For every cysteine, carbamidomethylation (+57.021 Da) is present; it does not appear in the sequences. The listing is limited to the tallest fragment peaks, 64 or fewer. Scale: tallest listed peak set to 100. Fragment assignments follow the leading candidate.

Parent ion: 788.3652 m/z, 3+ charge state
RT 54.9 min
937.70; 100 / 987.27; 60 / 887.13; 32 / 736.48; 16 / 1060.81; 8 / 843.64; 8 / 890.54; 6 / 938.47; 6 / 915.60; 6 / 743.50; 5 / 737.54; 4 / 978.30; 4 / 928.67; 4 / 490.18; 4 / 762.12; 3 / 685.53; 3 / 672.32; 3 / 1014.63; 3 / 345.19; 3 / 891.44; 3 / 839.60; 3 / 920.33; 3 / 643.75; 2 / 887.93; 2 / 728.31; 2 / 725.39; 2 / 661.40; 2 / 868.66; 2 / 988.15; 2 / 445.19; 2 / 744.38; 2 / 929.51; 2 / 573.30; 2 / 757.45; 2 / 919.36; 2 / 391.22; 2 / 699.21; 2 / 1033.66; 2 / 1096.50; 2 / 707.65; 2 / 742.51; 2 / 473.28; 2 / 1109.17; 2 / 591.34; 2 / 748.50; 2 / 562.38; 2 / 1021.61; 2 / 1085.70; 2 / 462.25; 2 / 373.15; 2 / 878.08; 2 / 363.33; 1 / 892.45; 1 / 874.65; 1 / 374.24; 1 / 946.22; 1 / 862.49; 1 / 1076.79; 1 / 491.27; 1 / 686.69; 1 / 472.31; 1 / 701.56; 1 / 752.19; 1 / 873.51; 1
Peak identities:
m/z 672.32: y5
m/z 743.50: y6
m/z 890.54: y7
m/z 643.75: y10++
m/z 736.48: y12++
m/z 843.64: y14++
m/z 887.13: y15++
m/z 937.70: y16++
m/z 987.27: y17++
m/z 1060.81: y18++
m/z 490.18: b5
m/z 491.27: b5 iso1
m/z 744.38: y6 iso1
m/z 891.44: y7 iso1
Best candidate: GDAFVTSDVGQHQMFAAQYYK (very strong)
Mods: none; Chemical formula: C106H151N27O33S; Calculated monoisotopic mass: 2362.0688 Da; Share of listed intensity explained: 70%; Order not fixed by the main ion series: G1-A3, D8-V9, G10-Q11, H12-M14, A17-K21

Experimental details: Digested with trypsin. Expect fragment mass errors of up to 0.5 m/z.